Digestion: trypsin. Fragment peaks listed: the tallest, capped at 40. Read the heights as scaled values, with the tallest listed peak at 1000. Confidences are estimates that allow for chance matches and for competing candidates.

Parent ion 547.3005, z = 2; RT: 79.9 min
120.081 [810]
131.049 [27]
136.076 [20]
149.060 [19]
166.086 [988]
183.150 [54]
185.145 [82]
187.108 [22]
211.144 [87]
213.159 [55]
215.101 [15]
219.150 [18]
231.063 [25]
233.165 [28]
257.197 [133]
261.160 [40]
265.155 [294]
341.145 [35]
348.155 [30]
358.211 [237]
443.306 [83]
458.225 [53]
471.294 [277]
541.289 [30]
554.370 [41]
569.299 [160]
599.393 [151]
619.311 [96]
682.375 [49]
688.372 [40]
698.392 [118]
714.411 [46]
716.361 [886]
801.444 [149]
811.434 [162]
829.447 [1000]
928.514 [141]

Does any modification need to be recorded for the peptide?
Nope.

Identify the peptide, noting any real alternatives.
DDKPLFLVF, probability 99%

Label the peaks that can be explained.
166.086 [y(1)], 265.155 [y(2)], 231.063 [b(2)], 569.299 [b(5)], 716.361 [b(6)], 829.447 [b(7)], 928.514 [b(8)], 341.145 [b(3)-H2O], 811.434 [b(7)-H2O], 688.372 [a(6)], 183.150 [internal PL-CO], 211.144 [internal PL], 213.159 [internal LV], 233.165 [internal LF-CO], 261.160 [internal LF], 358.211 [internal PLF], 471.294 [internal PLFL], 120.081 [Imm-F]

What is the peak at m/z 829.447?
At m/z 829.447: b(7), corresponding to the first 7 residues (DDKPLFL), charge 1+.